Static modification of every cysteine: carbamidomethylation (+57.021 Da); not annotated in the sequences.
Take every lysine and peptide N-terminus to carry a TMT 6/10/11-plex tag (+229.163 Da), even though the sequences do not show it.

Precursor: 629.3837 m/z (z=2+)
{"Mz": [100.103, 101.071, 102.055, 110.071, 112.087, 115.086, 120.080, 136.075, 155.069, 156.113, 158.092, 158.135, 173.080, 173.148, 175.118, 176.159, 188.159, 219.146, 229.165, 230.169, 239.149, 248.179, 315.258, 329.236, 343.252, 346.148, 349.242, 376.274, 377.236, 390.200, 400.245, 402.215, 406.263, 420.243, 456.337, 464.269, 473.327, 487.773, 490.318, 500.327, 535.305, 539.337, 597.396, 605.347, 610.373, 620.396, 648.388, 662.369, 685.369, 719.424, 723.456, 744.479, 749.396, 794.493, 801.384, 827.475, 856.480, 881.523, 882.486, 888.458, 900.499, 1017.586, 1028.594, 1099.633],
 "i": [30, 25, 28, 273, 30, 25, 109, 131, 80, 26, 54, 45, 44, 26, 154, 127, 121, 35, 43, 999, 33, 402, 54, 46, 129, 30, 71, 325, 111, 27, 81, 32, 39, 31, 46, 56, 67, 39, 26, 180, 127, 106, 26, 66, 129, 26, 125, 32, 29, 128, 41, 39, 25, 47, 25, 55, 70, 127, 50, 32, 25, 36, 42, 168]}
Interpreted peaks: {"y1": 376.274, "y2": 539.337, "y3": 610.373, "y4": 723.456, "y5": 794.493, "y6": 881.523, "b1": 377.236, "b2": 464.269, "b3": 535.305, "b4": 648.388, "b5": 719.424, "b6": 882.486, "a1": 349.242, "a4": 620.396, "Imm-F": 120.080, "Imm-Y": 136.075, "whole tag": 230.169}
Candidate: FSALAYK (prob. 0.99)
Modified residues: only the fixed ones; Elemental formula: C55[13C]8H98N10[15N]2O14; Calculated monoisotopic mass: 1256.7535 Da; Error: -0.5 ppm; Share of listed intensity explained: 47%; Organism: Nematostella vectensis; Observed mass: 1256.753 Da; Residues whose order the peaks leave open: none

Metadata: Origin (species): Nematostella vectensis. The enzyme used for digestion was trypsin. MS instrument: Q Exactive.